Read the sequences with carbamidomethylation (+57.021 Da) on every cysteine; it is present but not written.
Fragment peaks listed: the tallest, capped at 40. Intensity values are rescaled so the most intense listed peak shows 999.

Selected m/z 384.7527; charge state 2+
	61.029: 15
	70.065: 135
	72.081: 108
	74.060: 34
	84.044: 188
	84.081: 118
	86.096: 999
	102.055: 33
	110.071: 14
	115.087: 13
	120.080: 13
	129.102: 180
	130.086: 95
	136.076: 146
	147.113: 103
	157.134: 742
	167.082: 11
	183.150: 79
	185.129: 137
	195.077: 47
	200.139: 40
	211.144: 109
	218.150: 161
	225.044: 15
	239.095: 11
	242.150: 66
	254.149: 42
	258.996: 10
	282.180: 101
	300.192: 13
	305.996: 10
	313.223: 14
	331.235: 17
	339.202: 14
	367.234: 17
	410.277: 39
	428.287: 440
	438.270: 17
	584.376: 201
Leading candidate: ALGVPLAK
Reliability: very strong, 98%
Formula: C36H65N9O9; Matched intensity: 87%; Bonds covered: 6 of 7; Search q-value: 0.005; Protein match: Carbamoyl phosphate synthase large chain (carB, O25577); Taxon: Helicobacter pylori; Order taken from the database: A1-L2
Ion assignments: y1 +K = 147.113 | y2 +A = 218.150 | y3 +L = 331.235 | y4 +P = 428.287 | y6 +GV = 584.376 | b2 +AL = 185.129 | b3 +G = 242.150 | b5 +VP = 438.270 | y1-H2O = 129.102 | y1-NH3 = 130.086 | y2-H2O = 200.139 | y3-H2O = 313.223 | y4-H2O = 410.277 | a2 = 157.134 | int(PL-CO) = 183.150 | int(PL) = 211.144 | int(GVP) = 254.149 | int(PLA) = 282.180 | int(LGVP) = 367.234 | imm. P = 70.065 | imm. V = 72.081 | imm. K-NH3 = 84.081 | imm. L/I = 86.096

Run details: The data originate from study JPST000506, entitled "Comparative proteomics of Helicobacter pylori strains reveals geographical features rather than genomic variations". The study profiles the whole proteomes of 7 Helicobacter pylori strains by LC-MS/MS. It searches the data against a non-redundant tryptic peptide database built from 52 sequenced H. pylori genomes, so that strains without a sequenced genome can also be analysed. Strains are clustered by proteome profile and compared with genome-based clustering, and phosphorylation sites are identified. Sample details: organism: Helicobacter pylori. Digest: trypsin.